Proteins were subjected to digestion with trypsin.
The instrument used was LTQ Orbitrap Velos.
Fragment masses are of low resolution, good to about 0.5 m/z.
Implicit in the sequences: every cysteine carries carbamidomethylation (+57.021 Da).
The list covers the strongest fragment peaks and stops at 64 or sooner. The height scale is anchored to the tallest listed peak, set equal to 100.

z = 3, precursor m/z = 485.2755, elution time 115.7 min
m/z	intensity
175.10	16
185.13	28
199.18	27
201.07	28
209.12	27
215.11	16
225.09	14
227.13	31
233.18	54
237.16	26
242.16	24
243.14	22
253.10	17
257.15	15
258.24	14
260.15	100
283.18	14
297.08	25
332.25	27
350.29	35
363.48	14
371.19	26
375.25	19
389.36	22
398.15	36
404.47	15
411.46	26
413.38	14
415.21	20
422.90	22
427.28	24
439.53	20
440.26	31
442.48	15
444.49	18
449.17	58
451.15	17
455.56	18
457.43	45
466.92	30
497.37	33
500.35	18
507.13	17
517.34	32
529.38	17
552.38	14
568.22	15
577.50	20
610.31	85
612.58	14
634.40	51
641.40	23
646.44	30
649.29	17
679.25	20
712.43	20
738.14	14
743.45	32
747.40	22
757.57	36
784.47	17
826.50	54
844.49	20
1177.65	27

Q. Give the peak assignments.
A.
  260.15 y2 +LK
  389.36 y3 +E
  517.34 y4 +Q
  646.44 y5 +E
  747.40 y6 +T
  844.49 y7 +P
  422.90 y7^2+
  398.15 b3 +FLH
  497.37 b4 +V
  610.31 b5 +L
  242.16 y2-H2O
  371.19 y3-H2O
  500.35 y4-NH3
  233.18 a2

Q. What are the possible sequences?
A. FLHVLPTEQELK
Reliability: very strong
Lower-ranked matches: -

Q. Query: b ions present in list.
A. b3, b4 and b5.

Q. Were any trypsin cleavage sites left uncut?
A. No.

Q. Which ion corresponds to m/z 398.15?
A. At m/z 398.15: b3, corresponding to the first 3 residues (FLH), charge 1+.

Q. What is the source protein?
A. Zinc finger protein family member, putative (LDBPK_360800, E9BTD9), residues 491 to 502 (other genes whose proteins hold it: 3).